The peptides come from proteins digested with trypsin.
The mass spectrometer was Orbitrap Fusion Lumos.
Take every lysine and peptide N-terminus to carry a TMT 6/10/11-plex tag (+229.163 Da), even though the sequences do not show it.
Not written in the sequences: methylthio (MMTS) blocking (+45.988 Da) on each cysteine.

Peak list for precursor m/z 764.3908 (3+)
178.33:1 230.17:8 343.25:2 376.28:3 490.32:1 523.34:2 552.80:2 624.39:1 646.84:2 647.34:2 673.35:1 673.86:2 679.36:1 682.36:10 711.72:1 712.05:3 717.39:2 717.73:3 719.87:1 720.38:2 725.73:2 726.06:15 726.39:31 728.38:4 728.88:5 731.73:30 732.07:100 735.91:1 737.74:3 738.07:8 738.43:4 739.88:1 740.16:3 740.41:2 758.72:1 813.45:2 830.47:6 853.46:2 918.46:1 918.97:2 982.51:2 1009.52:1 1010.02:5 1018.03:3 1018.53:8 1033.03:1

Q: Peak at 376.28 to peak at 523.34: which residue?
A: The separation is 147.06, consistent with phenylalanine (F) at residue mass 147.07.

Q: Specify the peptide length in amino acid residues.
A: It contains 15 residues.

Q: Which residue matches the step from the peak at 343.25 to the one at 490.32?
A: Between the peaks lies a gap of 147.07, matching phenylalanine (F), for which the residue mass is 147.07.

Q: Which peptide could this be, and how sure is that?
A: LFS[Phospho]RDAPGREDNTFK
Match confidence: 0.99
Alternatives: nothing close

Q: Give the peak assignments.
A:
731.73	parent-H3PO4 3+
682.36	y10 2+
230.17	whole tag
830.47	b5-H3PO4
728.88	b11-H3PO4 2+ iso1
738.43	y4
728.38	b11-H3PO4 2+
376.28	y1
343.25	b1
647.34	y9 2+ iso1
982.51	y6
646.84	y9 2+
523.34	y2
853.46	y5
758.72	parent-NH3 3+
739.88	y11 2+
490.32	b2
624.39	y3
673.35	y10-H2O 2+

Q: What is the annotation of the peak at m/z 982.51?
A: Peak at m/z 982.51, assigned y6: the last 6 residues (EDNTFK), charge 1+.

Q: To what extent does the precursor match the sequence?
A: Taking 764.3910 as the calculated m/z, the error equals -0.3 ppm.

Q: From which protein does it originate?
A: Myelin basic protein (Mbp, P04370), residues 94 to 108.